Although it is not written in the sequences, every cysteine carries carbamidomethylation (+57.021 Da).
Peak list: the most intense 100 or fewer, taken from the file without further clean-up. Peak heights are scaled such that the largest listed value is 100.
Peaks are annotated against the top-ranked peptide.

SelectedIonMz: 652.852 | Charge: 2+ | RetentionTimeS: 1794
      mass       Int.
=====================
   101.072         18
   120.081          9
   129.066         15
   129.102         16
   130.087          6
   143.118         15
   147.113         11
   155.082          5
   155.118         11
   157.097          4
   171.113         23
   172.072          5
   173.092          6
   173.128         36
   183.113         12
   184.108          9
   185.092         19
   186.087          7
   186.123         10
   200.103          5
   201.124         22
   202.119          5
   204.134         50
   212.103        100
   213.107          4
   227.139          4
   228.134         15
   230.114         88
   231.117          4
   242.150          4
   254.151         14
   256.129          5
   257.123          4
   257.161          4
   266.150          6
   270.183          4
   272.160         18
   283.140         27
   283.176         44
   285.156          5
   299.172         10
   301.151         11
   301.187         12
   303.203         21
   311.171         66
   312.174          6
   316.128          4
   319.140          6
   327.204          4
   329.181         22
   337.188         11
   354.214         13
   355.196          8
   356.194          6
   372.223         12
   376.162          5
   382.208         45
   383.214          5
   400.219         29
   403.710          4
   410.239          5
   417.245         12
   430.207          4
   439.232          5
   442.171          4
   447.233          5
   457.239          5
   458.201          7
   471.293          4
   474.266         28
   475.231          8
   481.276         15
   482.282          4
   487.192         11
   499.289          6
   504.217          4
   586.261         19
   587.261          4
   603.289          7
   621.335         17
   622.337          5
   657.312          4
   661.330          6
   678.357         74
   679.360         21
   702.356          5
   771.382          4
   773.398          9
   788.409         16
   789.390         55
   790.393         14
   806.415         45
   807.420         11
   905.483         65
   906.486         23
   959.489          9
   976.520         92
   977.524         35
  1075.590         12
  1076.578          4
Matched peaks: y1 at 147.113, y2 at 204.134, y3 at 303.203, y4 at 417.245, y5 at 474.266, y6 at 621.335, y7 at 678.357, y8 at 806.415, y8++ at 403.710, y9 at 905.483, y10 at 976.520, y11 at 1075.590, b2 at 129.066, b3 at 230.114, b4 at 329.181, b5 at 400.219, b6 at 499.289, y1-H2O at 129.102, y1-NH3 at 130.087, y2-H2O at 186.123, y5-NH3 at 457.239, y7-NH3 at 661.330, y8-NH3 at 789.390, y10-NH3 at 959.489, b3-H2O at 212.103, b4-H2O at 311.171, b5-H2O at 382.208, b6-H2O at 481.276, a2 at 101.072, a3 at 202.119, a4 at 301.187, a5 at 372.223, a6 at 471.293, internal VA-CO at 143.118, internal AT-H2O at 155.082, internal VG at 157.097, internal VA at 171.113, internal GN at 172.072, internal AT at 173.092, internal TV-CO at 173.128, internal TV-H2O at 183.113, internal QG at 186.087, internal TV at 201.124, internal VQ at 228.134, internal ATV-H2O at 254.151, internal VAV at 270.183, internal ATV at 272.160, internal VQG at 285.156, internal AVQ at 299.172, internal FGN at 319.140, internal AVQG at 356.194, internal GFGN at 376.162, Imm-F at 120.081, b3-H2O iso1 at 213.107, b3 iso1 at 231.117, b4-H2O iso1 at 312.174, b5-H2O iso1 at 383.214, b6-H2O iso1 at 482.282, y6 iso1 at 622.337, y7 iso1 at 679.360, y8-NH3 iso1 at 790.393, y8 iso1 at 807.420, y9 iso1 at 906.486, y10 iso1 at 977.524
What it could be:
1) GATVAVQGFGNVGK, probability 0.99
PTMs: none
Formula: C57H93N17O18
Measured neutral mass: 1303.689 Da
Order taken from the database: G1-A2

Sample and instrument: The protein sample was treated with trypsin for digestion. These are HCD spectra acquired on Q Exactive HF.